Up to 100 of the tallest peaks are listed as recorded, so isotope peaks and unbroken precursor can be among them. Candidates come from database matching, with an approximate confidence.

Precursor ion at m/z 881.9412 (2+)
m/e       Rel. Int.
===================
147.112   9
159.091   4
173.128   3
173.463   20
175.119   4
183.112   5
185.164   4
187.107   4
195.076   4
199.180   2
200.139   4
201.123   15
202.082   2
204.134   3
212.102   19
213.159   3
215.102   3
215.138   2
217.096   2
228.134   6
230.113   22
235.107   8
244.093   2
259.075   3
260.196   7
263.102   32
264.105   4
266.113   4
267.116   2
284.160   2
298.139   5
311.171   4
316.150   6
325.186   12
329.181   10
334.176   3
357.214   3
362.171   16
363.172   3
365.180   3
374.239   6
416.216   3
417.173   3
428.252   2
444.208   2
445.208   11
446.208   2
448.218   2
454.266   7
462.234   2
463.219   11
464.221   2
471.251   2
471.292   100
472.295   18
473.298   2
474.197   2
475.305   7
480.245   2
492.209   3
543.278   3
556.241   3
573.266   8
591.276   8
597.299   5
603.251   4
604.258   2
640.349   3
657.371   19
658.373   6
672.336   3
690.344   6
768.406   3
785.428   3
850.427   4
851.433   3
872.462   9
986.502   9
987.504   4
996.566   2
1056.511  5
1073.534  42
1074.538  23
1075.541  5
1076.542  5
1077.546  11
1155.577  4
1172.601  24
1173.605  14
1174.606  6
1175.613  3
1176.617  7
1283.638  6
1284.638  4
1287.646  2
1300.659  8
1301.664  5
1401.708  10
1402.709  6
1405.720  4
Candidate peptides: {"FDVTQVSNSQWPNIK": 0.99}
Mods: none
Molecular formula: C79H119N21O25
Mass error: -0.4 ppm
Cleavages seen: 13 of 14
Stretches of unproven order: F1-D2
Labelled peaks: 147.11 is y1 +K | 260.20 is y2 +I | 374.24 is y3 +N | 471.29 is y4 +P | 657.37 is y5 +W | 785.43 is y6 +Q | 872.46 is y7 +S | 986.50 is y8 +N | 1073.53 is y9 +S | 1172.60 is y10 +V | 1300.66 is y11 +Q | 1401.71 is y12 +T | 263.10 is b2 +FD | 362.17 is b3 +V | 463.22 is b4 +T | 591.28 is b5 +Q | 690.34 is b6 +V | 357.21 is y3-NH3 | 454.27 is y4-NH3 | 640.35 is y5-NH3 | 768.41 is y6-NH3 | 1056.51 is y9-NH3 | 1155.58 is y10-NH3 | 1283.64 is y11-NH3 | 445.21 is b4-H2O | 573.27 is b5-H2O | 672.34 is b6-H2O | 235.11 is a2 | 334.18 is a3 | 173.13 is internal VT-CO | 183.11 is internal VT-H2O | 187.11 is internal VS | 200.14 is internal QV-CO | 201.12 is internal VT | 202.08 is internal SN | 212.10 is internal PN | 215.10 is internal DV | 228.13 is internal QV | 230.11 is internal TQ | 298.14 is internal DVT-H2O | 311.17 is internal VTQ-H2O | 316.15 is internal DVT | 325.19 is internal PNI | 329.18 is internal VTQ | 416.22 is internal TQVS | 417.17 is internal SNSQ | 428.25 is internal VTQV | 444.21 is internal DVTQ | 159.09 is immonium W | 264.11 is b2 isotope | 363.17 is b3 isotope | 446.21 is b4-H2O isotope | 464.22 is b4 isotope | 472.30 is y4 isotope | 473.30 is y4 2nd isotope | 658.37 is y5 isotope | 987.50 is y8 isotope | 1074.54 is y9 isotope | 1075.54 is y9 2nd isotope | 1076.54 is y9 3rd isotope | 1173.61 is y10 isotope | 1174.61 is y10 2nd isotope | 1175.61 is y10 3rd isotope | 1284.64 is y11-NH3 isotope | 1301.66 is y11 isotope | 1402.71 is y12 isotope

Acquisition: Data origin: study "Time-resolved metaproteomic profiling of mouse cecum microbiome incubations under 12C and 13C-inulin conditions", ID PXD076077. Protease for the digest: trypsin. Note that the data were acquired on Orbitrap Fusion with HCD fragmentation.